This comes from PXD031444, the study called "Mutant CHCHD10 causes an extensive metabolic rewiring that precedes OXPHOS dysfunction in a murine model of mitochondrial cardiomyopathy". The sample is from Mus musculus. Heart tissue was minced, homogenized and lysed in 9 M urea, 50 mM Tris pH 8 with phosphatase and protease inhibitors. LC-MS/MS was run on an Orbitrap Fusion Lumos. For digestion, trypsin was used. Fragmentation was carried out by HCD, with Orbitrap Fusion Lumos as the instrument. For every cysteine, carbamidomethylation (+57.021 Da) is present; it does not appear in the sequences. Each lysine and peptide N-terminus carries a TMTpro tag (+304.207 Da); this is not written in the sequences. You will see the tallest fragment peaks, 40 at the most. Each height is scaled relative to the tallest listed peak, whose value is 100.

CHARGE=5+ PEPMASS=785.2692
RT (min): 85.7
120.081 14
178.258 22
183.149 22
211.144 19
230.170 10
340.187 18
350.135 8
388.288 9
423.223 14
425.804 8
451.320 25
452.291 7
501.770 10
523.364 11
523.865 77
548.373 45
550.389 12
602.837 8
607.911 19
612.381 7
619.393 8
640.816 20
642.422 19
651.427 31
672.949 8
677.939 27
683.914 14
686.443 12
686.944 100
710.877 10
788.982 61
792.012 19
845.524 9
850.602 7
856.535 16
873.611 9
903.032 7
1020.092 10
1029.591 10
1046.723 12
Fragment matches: imm F = 120.081, internal LP-CO = 183.149, internal LP = 211.144, internal PLE = 340.187, internal SFD = 350.135, b2²⁺ = 425.804, y1 = 451.320, b4²⁺ = 523.865, y2 = 548.373, b6²⁺ = 607.911, y5²⁺ = 619.393, b7-H2O²⁺ = 642.422, b7²⁺ = 651.427, b8-H2O²⁺ = 677.939, y6²⁺ = 683.914, b8²⁺ = 686.944, y8²⁺ = 788.982, b10²⁺ = 792.012, y9²⁺ = 845.524, b2 = 850.602, b11²⁺ = 856.535, y10²⁺ = 903.032, y12²⁺ = 1020.092, internal PIEQKE = 1029.591, b4 = 1046.723
Assignment: KLPVPASAPLETASFDLPIEQKEPK [0.99]
Formula: C156[13C]28H301N33[15N]8O50
Theoretical neutral mass: 3921.2973 Da
Precursor error: +3.1 ppm
Protein match: Cardiomyopathy-associated protein 5 (Cmya5, Q70KF4)
Protein positions: 1742-1766
Protein's organism: Mus musculus